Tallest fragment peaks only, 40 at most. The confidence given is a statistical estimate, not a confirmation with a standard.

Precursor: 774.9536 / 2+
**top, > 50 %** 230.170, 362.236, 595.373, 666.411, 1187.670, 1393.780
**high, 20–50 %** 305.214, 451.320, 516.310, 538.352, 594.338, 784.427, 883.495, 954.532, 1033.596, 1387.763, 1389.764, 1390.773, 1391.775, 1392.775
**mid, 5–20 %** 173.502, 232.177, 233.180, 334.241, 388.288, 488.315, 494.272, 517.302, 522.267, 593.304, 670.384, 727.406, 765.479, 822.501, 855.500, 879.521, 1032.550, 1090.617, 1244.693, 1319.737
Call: [TMTpro]-GPGPGGGVAGSK[TMTpro]
Estimated confidence: very strong
Calculated mass: 1547.8917 Da | Precursor mass error: +0.6 ppm | Cleavages seen: 10 of 11 | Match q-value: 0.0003 | Protein: ArfGAP with FG repeats 2 (Agfg2, A0A8I6GAX8) | Location: 8-19 | Order not fixed by the main ion series: P4-G5
What each peak is: b1 362.236 | y4 666.411 | y3 595.373 | y11 1187.670 | intact tag 305.214 | b3 516.310 | y1 451.320 | b8 883.495 | b9 954.532 | y9 1033.596 | b7 784.427 | y11^2+ 594.338 | y2 538.352 | a8 855.500 | b5 670.384 | y6 822.501 | b6 727.406 | y7 879.521 | y5 765.479 | a1 334.241 | y9^2+ 517.302 | y10 1090.617 | a3 488.315

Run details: The origin of the sample is Rattus norvegicus. Sample details: material: whole brain. Proteolytic enzyme: trypsin. Spectra were recorded on Orbitrap Fusion using HCD fragmentation.